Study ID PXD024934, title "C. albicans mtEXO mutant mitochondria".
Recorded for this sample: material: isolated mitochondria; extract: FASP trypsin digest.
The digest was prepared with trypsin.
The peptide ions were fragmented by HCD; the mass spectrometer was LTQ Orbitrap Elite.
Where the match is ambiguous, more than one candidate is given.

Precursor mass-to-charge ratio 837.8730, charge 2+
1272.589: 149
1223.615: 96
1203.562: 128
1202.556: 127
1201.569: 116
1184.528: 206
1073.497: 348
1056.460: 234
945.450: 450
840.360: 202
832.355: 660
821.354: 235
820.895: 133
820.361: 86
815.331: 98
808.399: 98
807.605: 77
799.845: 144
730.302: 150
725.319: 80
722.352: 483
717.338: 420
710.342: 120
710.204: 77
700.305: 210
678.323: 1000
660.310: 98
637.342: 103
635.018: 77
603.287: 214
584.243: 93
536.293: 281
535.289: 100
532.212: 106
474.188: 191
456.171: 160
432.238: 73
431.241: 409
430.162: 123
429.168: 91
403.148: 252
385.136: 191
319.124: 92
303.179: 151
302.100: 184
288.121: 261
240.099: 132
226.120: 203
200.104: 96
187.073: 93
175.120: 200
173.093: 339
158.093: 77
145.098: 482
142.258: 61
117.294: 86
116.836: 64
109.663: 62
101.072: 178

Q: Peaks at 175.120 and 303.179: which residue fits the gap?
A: They sit 128.059 apart, and that matches glutamine (Q) (residue mass 128.059).

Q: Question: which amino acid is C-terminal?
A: R, arginine.

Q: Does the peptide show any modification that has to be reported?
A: No modifications to list.

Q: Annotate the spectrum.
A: 832.355: y7, 145.098: a2, 945.450: y8, 717.338: y6, 431.241: y3, 1073.497: y9, 173.093: b2, 288.121: b3, 403.148: b4, 1056.460: y9-NH3, 603.287: y5, 700.305: y6-NH3, 1184.528: y10-NH3, 175.120: y1, 385.136: b4-H2O, 474.188: b5, 302.100: internal ADD, 101.072: Imm-Q, 456.171: b5-H2O, 303.179: y2, 730.302: b7, 1272.589: y11, 430.162: internal DDAQ, 1201.569: y10, 815.331: y7-NH3, 200.104: internal AQ, 187.073: internal AD, 584.243: b6-H2O, 158.093: y1-NH3

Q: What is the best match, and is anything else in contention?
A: TADDAQQIDNGDQQR [firm, 99%]

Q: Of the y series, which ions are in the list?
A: y1, y2, y3, y5, y6, y7, y8, y9, y10 and y11.

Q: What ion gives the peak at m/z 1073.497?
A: That's y9 at m/z 1073.497, in other words the last 9 residues (QIDNGDQQR), charge 1+.

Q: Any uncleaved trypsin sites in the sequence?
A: No.